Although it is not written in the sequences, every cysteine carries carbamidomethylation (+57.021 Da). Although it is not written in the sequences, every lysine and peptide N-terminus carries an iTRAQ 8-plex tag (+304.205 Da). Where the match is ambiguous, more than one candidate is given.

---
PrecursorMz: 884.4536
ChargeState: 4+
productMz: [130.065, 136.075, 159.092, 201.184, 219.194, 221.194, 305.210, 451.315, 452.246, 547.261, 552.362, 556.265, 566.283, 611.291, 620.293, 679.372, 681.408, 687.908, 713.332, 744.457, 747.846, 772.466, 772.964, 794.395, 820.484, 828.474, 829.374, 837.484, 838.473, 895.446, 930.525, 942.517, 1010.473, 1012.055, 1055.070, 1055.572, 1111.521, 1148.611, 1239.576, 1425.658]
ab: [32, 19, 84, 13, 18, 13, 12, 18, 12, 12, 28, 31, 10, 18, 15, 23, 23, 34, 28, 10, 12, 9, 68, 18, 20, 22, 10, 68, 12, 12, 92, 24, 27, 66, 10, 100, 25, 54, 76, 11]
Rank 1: M[Oxidation]NIDTDTQWSYWEGIKNFETK 0.99
PTMs: oxidation on M1
Calculated monoisotopic mass: 3533.7905 Da
Mass error: -1.5 ppm
Cleavages seen: 20 of 20
Peaks accounted for: {"1055.572": "y(12)^2", "930.525": "y(10)^2", "159.092": "imm(W)", "1239.576": "b(8)", "837.484": "y(9)^2", "772.964": "y(8)^2", "1012.055": "y(11)^2", "1148.611": "y(13)^2", "687.908": "y(6)^2", "552.362": "y(2)", "1010.473": "b(6)", "1111.521": "b(7)", "942.517": "y(5)", "679.372": "b(3)", "681.408": "y(3)", "828.474": "y(4)", "136.075": "imm(Y)", "451.315": "y(1)", "794.395": "b(4)", "305.210": "cleaved tag", "895.446": "b(5)", "452.246": "b(1)", "1425.658": "b(9)", "566.283": "b(2)", "744.457": "y(7)^2"}

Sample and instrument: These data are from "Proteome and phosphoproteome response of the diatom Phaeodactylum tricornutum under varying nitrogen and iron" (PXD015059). The origin of the sample is Phaeodactylum tricornutum. Sample conditions: material: cells. The proteins were cleaved with trypsin. Run on LTQ Orbitrap Velos.